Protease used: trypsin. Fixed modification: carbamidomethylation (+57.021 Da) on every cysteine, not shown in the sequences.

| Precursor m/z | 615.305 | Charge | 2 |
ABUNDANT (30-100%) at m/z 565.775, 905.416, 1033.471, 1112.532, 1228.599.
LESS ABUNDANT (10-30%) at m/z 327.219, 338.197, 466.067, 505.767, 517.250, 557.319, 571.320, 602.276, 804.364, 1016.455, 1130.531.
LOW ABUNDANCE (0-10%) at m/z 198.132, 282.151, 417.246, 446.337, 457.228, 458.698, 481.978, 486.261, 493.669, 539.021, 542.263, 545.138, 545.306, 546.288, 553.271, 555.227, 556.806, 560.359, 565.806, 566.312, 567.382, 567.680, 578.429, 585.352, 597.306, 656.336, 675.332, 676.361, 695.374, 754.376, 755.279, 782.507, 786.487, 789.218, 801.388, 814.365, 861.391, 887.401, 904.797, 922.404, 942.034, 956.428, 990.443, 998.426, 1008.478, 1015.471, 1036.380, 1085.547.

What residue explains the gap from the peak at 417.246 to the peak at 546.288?
A difference of 129.042 is observed; it matches glutamate (E), residue mass 129.043.

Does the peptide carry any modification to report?
No, nothing to report.

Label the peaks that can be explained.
{"y3 +LER": 417.246, "y4 +E": 546.288, "y5 +E": 675.332, "y6 +E": 804.364, "y7 +T": 905.416, "y8 +Q": 1033.471, "y8^2": 517.250, "y9 +P": 1130.531, "y9^2": 565.775, "y7-18": 887.401, "y8-18": 1015.471, "y8-17": 1016.455, "y9-18": 1112.532}

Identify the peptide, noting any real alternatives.
VPQTEEELER
Confidence: confident
Next best: none in contention